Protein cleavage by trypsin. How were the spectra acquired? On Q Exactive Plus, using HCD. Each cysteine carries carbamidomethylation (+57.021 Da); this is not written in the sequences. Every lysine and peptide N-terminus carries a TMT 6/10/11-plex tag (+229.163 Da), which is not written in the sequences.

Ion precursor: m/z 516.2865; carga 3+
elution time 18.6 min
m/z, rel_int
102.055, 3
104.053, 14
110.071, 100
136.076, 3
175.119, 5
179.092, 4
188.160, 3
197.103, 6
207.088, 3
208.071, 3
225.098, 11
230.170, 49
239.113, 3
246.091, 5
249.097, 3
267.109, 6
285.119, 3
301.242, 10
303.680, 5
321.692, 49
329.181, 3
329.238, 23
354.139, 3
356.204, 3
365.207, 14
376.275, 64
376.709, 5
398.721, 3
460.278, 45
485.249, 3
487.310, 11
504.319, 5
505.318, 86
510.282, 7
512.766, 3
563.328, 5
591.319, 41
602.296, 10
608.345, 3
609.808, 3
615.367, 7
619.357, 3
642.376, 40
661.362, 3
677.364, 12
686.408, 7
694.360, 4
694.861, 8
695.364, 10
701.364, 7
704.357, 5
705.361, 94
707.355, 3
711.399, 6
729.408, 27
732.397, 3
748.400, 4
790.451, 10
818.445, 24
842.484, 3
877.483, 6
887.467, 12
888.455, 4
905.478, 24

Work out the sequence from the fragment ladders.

Precursor record: m/z 516.2865 | charge 3+ | neutral mass 1545.838 Da.

y ions: C-terminus first, starting mass water plus a proton (19.018):
y1 376.275: +357.257 = K(+229.16)
y2 505.318: +129.043 = E
y3 642.376: +137.058 = H
y4 729.408: +87.032 = S
From the last y ion to the intact peptide (MH+): 817.44 = a gap that this step does not resolve

b ions: N-terminus first, starting mass one proton (1.007):
b1 329.238: +328.231 = V with the terminal +229.16
b2 460.278: +131.040 = M
b3 591.319: +131.041 = M
b4 705.361: +114.042 = N
b5 818.445: +113.084 = L/I
b6 905.478: +87.033 = S
Last b -> MH+ - H2O (whole peptide): 623.36 = a gap that this step does not resolve

The peptide matched here is VMMNLSHEK; its mass is calculated as 1545.841 Da. The mass differences alone cannot distinguish L from I.

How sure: secure
Explained peaks:
E immonium: 102.055
M immonium: 104.053
H immonium: 110.071
int SH-CO: 197.103
int SH-H2O: 207.088
int SH: 225.098
whole tag: 230.170
int HE-CO: 239.113
int MN: 246.091
int HE-H2O: 249.097
int HE: 267.109
a1+: 301.242
y3++: 321.692
b1+: 329.238
int SHE: 354.139
y4-H2O++: 356.204
y4++: 365.207
y1+: 376.275
b2+: 460.278
y2-H2O+: 487.310
y2+: 505.318
p-H2O+++: 510.282
b7-H2O++: 512.766
a3+: 563.328
b3+: 591.319
y8++: 609.808
y3+: 642.376
a4+: 677.364
b4+: 705.361
y4-H2O+: 711.399
y4+: 729.408
a5+: 790.451
b5+: 818.445
a6+: 877.483
b6-H2O+: 887.467
b6-NH3+: 888.455
b6+: 905.478